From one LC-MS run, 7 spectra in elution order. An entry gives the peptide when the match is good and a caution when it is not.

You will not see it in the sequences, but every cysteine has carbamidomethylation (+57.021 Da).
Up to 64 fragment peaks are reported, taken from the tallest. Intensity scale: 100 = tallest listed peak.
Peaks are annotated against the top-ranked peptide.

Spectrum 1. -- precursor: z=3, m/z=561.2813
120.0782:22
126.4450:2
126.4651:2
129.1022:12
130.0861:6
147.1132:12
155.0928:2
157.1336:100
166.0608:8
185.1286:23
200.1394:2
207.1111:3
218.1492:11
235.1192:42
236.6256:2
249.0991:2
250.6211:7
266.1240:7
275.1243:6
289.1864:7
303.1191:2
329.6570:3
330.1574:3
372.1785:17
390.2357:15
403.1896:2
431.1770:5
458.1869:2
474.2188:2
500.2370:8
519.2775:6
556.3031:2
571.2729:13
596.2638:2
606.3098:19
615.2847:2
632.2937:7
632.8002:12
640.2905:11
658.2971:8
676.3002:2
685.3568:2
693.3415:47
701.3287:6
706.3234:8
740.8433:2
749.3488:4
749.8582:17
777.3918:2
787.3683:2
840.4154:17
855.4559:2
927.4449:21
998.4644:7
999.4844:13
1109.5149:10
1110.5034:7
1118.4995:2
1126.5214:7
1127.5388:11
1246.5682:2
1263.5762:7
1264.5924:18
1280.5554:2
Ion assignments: [(147.1132, "y1 +K"), (218.1492, "y2 +A"), (289.1864, "y3 +A"), (390.2357, "y4 +T"), (519.2775, "y5 +E"), (606.3098, "y6 +S"), (693.3415, "y7 +S"), (840.4154, "y8 +F"), (927.4449, "y9 +S"), (998.4644, "y10 +A"), (1126.5214, "y11 +Q"), (1263.5762, "y12 +H"), (632.2937, "y12++"), (749.3488, "y14++ +PH"), (185.1286, "b2 +AL"), (556.3031, "b5 +PHH"), (129.1022, "y1-H2O"), (130.0861, "y1-NH3"), (200.1394, "y2-H2O"), (1109.5149, "y11-NH3"), (1246.5682, "y12-NH3"), (740.8433, "y14-NH3++"), (157.1336, "a2"), (235.1192, "internal PH"), (266.1240, "internal HQ"), (275.1243, "internal HH"), (372.1785, "internal PHH"), (474.2188, "internal HHQA"), (500.2370, "internal PHHQ"), (571.2729, "internal PHHQA"), (120.0782, "immonium F")]
Possible sequences: {"ALPHHQASFSSETAAK": "confident, 99%"}
Mods: none | Measured neutral mass: 1680.822 Da

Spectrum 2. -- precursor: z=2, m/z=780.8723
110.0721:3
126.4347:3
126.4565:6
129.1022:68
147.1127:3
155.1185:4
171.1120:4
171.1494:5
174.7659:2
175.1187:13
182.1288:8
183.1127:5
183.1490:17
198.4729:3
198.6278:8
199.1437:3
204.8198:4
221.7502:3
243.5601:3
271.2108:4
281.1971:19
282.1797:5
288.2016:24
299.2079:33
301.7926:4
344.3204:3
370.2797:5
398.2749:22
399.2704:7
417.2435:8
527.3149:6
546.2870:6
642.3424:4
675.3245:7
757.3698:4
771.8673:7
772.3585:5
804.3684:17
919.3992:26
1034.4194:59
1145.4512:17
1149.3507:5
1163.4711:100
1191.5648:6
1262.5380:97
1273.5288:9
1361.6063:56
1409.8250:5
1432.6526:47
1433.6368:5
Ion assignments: [(175.1187, "y1 +R"), (288.2016, "y2 +L"), (417.2435, "y3 +E"), (546.2870, "y4 +E"), (675.3245, "y5 +E"), (804.3684, "y6 +E"), (919.3992, "y7 +D"), (1034.4194, "y8 +D"), (1163.4711, "y9 +E"), (1262.5380, "y10 +V"), (1361.6063, "y11 +V"), (1432.6526, "y12 +A"), (299.2079, "b3 +KAV"), (398.2749, "b4 +V"), (527.3149, "b5 +E"), (642.3424, "b6 +D"), (757.3698, "b7 +D"), (1273.5288, "b11"), (1145.4512, "y9-H2O"), (182.1288, "b2-H2O"), (183.1127, "b2-NH3"), (281.1971, "b3-H2O"), (282.1797, "b3-NH3"), (271.2108, "a3"), (370.2797, "a4"), (771.8673, "precursor-H2O++"), (772.3585, "precursor-NH3++"), (171.1120, "internal AV"), (171.1494, "internal VV-CO"), (199.1437, "internal VV")]
Possible sequences: {"KAVVEDDEEEELR": "confident, 99%"}
Mods: none | Measured neutral mass: 1559.730 Da

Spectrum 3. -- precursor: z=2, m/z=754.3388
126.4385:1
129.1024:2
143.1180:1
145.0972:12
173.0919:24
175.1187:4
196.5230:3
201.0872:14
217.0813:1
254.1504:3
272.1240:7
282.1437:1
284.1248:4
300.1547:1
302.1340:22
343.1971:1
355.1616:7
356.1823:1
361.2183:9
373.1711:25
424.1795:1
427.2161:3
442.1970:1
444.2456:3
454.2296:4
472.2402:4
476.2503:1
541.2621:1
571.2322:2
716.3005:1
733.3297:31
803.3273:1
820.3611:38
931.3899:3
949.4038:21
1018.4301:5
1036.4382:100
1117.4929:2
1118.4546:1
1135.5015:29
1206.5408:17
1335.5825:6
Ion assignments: [(175.1187, "y1 +R"), (361.2183, "y3 +SV"), (476.2503, "y4 +D"), (733.3297, "y6 +PC"), (820.3611, "y7 +S"), (949.4038, "y8 +E"), (1036.4382, "y9 +S"), (1135.5015, "y10 +V"), (1206.5408, "y11 +A"), (1335.5825, "y12 +E"), (173.0919, "b2 +TA"), (302.1340, "b3 +E"), (373.1711, "b4 +A"), (472.2402, "b5 +V"), (716.3005, "y6-NH3"), (803.3273, "y7-NH3"), (931.3899, "y8-H2O"), (1018.4301, "y9-H2O"), (1117.4929, "y10-H2O"), (284.1248, "b3-H2O"), (355.1616, "b4-H2O"), (454.2296, "b5-H2O"), (541.2621, "b6-H2O"), (145.0972, "a2"), (444.2456, "a5"), (201.0872, "internal AE"), (217.0813, "internal SE"), (272.1240, "internal AEA"), (282.1437, "internal EAV-H2O"), (300.1547, "internal EAV")]
Possible sequences: {"TAEAVSESPCDSVR": "confident, 99%"}
Mods: only the fixed ones | Measured neutral mass: 1506.663 Da

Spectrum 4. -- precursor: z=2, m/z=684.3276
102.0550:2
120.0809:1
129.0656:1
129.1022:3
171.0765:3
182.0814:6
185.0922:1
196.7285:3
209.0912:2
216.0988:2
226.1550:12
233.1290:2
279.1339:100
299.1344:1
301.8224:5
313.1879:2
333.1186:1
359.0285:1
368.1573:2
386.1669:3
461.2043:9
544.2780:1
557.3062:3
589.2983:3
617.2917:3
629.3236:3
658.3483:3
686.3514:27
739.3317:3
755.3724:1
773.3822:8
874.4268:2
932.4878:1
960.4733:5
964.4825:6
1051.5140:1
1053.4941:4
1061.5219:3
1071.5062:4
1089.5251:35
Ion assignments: [(182.0814, "y1 +Y"), (279.1339, "y2 +P"), (739.3317, "y6"), (964.4825, "y8 +PK"), (1051.5140, "y9 +S"), (129.0656, "b2 +AG"), (216.0988, "b3 +S"), (629.3236, "b7"), (960.4733, "b10 +PSF"), (1089.5251, "b11 +E"), (299.1344, "b4-H2O"), (386.1669, "b5-H2O"), (1071.5062, "b11-H2O"), (932.4878, "a10"), (1061.5219, "a11"), (185.0922, "internal SP"), (226.1550, "internal PK"), (313.1879, "internal SPK"), (461.2043, "internal PSFE"), (557.3062, "internal PKPSF"), (686.3514, "internal PKPSFE"), (102.0550, "immonium E"), (120.0809, "immonium F")]
Possible sequences: {"AGSTSPKPSFEPY": "confident, 99%"}
Mods: none | Measured neutral mass: 1366.641 Da

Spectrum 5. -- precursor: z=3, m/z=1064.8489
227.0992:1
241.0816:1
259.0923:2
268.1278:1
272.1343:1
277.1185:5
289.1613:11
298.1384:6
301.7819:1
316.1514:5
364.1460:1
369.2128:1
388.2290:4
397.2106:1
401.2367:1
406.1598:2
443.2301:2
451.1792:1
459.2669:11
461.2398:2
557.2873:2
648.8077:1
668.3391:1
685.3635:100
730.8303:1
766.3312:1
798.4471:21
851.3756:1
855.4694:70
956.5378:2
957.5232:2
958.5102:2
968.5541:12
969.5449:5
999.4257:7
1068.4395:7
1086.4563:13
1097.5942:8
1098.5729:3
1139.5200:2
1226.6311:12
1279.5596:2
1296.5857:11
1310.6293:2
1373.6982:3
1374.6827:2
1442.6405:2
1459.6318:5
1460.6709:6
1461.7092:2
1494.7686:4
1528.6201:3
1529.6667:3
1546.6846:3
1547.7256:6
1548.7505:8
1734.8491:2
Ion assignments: [(289.1613, "y2 +NR"), (388.2290, "y3 +V"), (459.2669, "y4 +A"), (685.3635, "y6 +PE"), (798.4471, "y7 +L"), (855.4694, "y8 +G"), (968.5541, "y9 +L"), (1097.5942, "y10 +E"), (1226.6311, "y11 +E"), (1373.6982, "y12 +F"), (316.1514, "b3 +LSD"), (557.2873, "b5 +LQ"), (999.4257, "b9"), (1086.4563, "b10 +S"), (1296.5857, "b12 +PL"), (1459.6318, "b13 +Y"), (1546.6846, "b14 +S"), (272.1343, "y2-NH3"), (668.3391, "y6-NH3"), (298.1384, "b3-H2O"), (1068.4395, "b10-H2O"), (1279.5596, "b12-NH3"), (1442.6405, "b13-NH3"), (1529.6667, "b14-NH3"), (241.0816, "internal EE-H2O"), (259.0923, "internal EE"), (277.1185, "internal FE"), (397.2106, "internal GLPE"), (406.1598, "internal FEE"), (451.1792, "internal SSFE"), (461.2398, "internal SPLY")]
Possible sequences: {"LSDLQN(-nh3)DTESPLYSVSSFEELGLPEAVNR": "likely, 70%"}
Measured neutral mass: 3191.525 Da

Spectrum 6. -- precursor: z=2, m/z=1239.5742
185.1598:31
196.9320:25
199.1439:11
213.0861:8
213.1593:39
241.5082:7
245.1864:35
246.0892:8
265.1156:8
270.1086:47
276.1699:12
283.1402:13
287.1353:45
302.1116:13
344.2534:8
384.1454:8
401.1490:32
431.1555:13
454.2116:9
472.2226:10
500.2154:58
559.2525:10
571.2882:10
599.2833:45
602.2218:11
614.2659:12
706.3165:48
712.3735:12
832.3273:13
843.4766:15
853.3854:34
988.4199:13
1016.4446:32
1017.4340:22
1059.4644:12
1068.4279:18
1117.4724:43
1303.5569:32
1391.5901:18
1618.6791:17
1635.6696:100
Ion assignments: [(245.1864, "y2 +LL"), (344.2534, "y3 +V"), (276.1699, "b2 +FK"), (706.3165, "b5 +DWE"), (853.3854, "b6 +F"), (1016.4446, "b7 +Y"), (1303.5569, "b10 +TGE"), (1635.6696, "b13 +SMN"), (1117.4724, "b19++"), (270.1086, "internal PDG"), (401.1490, "internal PDGM"), (431.1555, "internal DWE"), (500.2154, "internal PDGMV"), (559.2525, "internal KDWE"), (599.2833, "internal PDGMVV")]
Possible sequences: {"FKDWEFYTGESMNPDGMVVLL": "probable, 90%"}
Mods: none | Measured neutral mass: 2477.134 Da

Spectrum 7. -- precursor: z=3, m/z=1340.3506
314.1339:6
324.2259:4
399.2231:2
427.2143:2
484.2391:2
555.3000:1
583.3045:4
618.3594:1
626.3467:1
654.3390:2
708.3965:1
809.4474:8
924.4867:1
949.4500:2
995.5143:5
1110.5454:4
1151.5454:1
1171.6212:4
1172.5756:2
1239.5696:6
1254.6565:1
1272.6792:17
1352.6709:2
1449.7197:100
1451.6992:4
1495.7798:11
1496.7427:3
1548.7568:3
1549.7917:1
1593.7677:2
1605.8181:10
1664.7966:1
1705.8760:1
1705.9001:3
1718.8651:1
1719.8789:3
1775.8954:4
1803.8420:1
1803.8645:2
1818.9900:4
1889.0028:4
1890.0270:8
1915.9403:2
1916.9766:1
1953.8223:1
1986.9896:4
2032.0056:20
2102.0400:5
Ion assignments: [(708.3965, "y6"), (809.4474, "y7 +T"), (924.4867, "y8 +D"), (995.5143, "y9 +A"), (1110.5454, "y10 +D"), (1239.5696, "y11 +E"), (1352.6709, "y12 +L"), (1449.7197, "y13 +P"), (1605.8181, "y15 +GV"), (1718.8651, "y16 +I"), (2032.0056, "y19 +PTD"), (1549.7917, "y29++"), (324.2259, "b3 +LPL"), (1171.6212, "b10"), (1272.6792, "b11 +T"), (1593.7677, "b14 +PGS(ph)"), (1803.8645, "b16 +PI"), (1916.9766, "b17 +I"), (1254.6565, "b11-H2O"), (1495.7798, "b14-H3PO4"), (1705.9001, "b16-H3PO4"), (1818.9900, "b17-H3PO4"), (1890.0270, "b18-H3PO4"), (1775.8954, "a16"), (314.1339, "internal PTD"), (427.2143, "internal PTDI"), (484.2391, "internal PTDIG"), (583.3045, "internal PTDIGV")]
Possible sequences: {"LPLPIEEELHTPGS(ph)PIIAPTDIGVPLEDADTFTALTR": "probable, 95%"}
Mods: phosphorylation on S14 | Measured neutral mass: 4018.030 Da

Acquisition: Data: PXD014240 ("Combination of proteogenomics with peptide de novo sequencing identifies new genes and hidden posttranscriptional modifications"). Material from Sordaria macrospora was analysed. Conditions of this sample: strain: R19027 (wild type); genotype: wild type; genome: PRJNA391581; material: mycelium; time: 7 days; medium: BMM liquid medium; method: trypsin digestion, pH 8. Cleaved with trypsin.